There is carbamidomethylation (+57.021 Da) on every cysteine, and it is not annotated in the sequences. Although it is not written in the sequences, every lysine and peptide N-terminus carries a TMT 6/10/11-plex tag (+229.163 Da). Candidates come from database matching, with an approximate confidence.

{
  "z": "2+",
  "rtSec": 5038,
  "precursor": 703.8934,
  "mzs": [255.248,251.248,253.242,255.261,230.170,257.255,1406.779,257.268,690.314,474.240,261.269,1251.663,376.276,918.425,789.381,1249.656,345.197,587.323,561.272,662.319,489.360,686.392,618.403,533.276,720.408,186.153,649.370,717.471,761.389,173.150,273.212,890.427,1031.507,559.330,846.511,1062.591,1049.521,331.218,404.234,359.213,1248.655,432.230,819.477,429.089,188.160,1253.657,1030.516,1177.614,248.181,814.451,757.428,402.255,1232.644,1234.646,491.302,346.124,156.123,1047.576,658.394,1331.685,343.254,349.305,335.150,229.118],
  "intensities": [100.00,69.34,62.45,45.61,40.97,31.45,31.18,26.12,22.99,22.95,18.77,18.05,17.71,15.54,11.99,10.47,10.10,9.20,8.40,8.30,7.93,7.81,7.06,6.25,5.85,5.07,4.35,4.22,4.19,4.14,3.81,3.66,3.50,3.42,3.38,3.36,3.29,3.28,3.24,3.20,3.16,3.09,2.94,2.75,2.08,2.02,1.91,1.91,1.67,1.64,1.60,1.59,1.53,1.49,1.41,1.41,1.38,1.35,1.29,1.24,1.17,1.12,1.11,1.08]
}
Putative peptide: DSEEVELK (confident)
Mods: only the fixed ones
Chemical formula: C55[13C]8H105N11[15N]2O22
Precursor mass error: +1.2 ppm
Protein: SEC63 homolog, protein translocation regulator (A0A3Q2DEI2)
Position in protein: 409-416
Measured neutral mass: 1405.772 Da
Explained peaks:
230.170 cleaved tag
345.197 b1
376.276 y1
404.234 a2
432.230 b2
489.360 y2
533.276 a3
561.272 b3
618.403 y3
662.319 a4
690.314 b4
717.471 y4
761.389 a5
789.381 b5
846.511 y5
890.427 a6
918.425 b6
1031.507 b7
1062.591 y7
1406.779 p

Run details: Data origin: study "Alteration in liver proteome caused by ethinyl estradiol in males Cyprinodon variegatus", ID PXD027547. Material from Cyprinodon variegatus was analysed. Sample conditions: run type: fraction series; material: liver; sex: male; TMT mix: 5 ethinyl estradiol 100 ng/L pools and 5 solvent control (DMSO) pools; time: 7 days exposure. The peptides result from digestion with trypsin. Note that the instrument was LTQ Orbitrap Elite.